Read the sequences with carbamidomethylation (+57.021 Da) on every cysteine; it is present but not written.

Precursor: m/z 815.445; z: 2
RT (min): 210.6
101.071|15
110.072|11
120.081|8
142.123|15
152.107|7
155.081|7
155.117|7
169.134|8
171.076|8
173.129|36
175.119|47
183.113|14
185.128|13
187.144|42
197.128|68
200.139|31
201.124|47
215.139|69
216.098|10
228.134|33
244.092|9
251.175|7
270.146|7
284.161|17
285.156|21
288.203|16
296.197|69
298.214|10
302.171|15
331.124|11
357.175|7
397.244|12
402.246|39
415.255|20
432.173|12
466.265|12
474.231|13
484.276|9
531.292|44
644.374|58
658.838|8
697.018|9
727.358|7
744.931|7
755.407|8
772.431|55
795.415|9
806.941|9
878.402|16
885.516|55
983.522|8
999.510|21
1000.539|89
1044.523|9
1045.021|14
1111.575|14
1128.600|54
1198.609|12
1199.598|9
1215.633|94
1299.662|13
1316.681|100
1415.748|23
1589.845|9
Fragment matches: 175.12 y1, 288.20 y2, 402.25 y3, 531.29 y4, 644.37 y5, 772.43 y6, 885.52 y7, 1000.54 y8, 1128.60 y9, 1215.63 y10, 1316.68 y11, 658.84 y11++, 1415.75 y12, 215.14 b2, 415.26 b4, 755.41 y6-NH3, 983.52 y8-NH3, 1111.58 y9-NH3, 1198.61 y10-NH3, 1299.66 y11-NH3, 197.13 b2-H2O, 296.20 b3-H2O, 397.24 b4-H2O, 484.28 b5-H2O, 727.36 b7-H2O, 187.14 a2, 173.13 internal TV-CO, 183.11 internal TV-H2O, 200.14 internal NL-CO, 201.12 internal TV, 216.10 internal SQ, 228.13 internal NL, 244.09 internal QN(deam), 284.16 internal TVT-H2O, 302.17 internal TVT, 331.12 internal SQN(deam), 357.18 internal QN(deam)L, 432.17 internal TSQN(deam), 101.07 immonium Q
Leading candidate: LTVTSQN(deam)LQLENLR, 99%
PTMs: deamidation on N7
Chemical formula: C69H120N20O25
Calculated mass: 1628.8733 Da
Bond coverage: 12 of 13
Protein: HLA class II histocompatibility antigen gamma chain (CD74, P04233)
Organism: Homo sapiens
Precursor neutral mass: 1628.875 Da

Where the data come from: Derived from Homo sapiens. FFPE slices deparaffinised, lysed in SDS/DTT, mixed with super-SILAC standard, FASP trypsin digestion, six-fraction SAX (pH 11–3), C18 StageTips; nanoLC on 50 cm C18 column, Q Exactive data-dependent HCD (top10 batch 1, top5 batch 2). Sample details: material: formalin-fixed paraffin-embedded tumor tissue; clinical group: diffuse large B-cell lymphoma; mixed: patient tumor and super-SILAC cell line standard; extract: tryptic peptides, strong anion exchange fractionation. Proteolytic enzyme: trypsin. The fragmentation method was HCD.